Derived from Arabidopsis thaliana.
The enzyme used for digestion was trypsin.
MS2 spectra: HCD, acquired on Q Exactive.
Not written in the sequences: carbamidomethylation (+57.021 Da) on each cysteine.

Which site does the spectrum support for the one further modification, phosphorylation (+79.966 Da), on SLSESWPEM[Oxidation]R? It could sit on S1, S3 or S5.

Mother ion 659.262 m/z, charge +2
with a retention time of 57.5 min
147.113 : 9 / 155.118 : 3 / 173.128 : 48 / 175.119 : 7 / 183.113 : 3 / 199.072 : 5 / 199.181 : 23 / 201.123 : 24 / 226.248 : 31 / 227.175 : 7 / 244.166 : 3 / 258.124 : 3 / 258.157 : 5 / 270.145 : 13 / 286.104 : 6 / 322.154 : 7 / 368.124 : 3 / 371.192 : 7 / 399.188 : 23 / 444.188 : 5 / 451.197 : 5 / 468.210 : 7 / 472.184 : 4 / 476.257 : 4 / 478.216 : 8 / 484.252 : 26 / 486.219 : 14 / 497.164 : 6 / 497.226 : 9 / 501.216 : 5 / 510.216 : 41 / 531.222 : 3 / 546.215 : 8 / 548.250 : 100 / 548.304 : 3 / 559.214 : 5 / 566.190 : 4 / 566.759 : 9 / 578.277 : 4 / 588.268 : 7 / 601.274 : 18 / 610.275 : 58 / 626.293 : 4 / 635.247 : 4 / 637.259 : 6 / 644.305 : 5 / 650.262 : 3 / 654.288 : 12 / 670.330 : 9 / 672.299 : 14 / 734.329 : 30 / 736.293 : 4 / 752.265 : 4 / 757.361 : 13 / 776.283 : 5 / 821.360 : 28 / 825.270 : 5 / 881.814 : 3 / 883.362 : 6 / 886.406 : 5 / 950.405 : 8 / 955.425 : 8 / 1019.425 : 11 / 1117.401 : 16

SLS[Phospho]ESWPEM[Oxidation]R, with S3 as the site. When tested against b2 at 201.123 and y8 at 1117.401, the placement at S3 holds and the placement at S1 does not. It is S3, and not S5, that fits b4 at 497.164, y6 at 821.360 and y7 at 950.405.

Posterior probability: 99%
Marked peaks:
y4	548.250
prec-H3PO4++	610.275
a2	173.128
y8-H3PO4++	510.216
y5	734.329
y6	821.360
y4-CH4SO	484.252
b2	201.123
b4-H3PO4	399.188
y8	1117.401
b5-H3PO4	486.219
b6-H3PO4	672.299
b3-H3PO4	270.145
y6-CH4SO	757.361
y8-H3PO4	1019.425
y9-H3PO4++	566.759
y5-CH4SO	670.330
y7	950.405
y1	175.119
y2	322.154
b4	497.164
y2-CH4SO	258.157
y3	451.197
y7-CH4SO	886.406
b6-H2O	752.265
b5-H2O	566.190
b2-H2O	183.113
prec-H2O++	650.262
b3	368.124
y4-NH3	531.222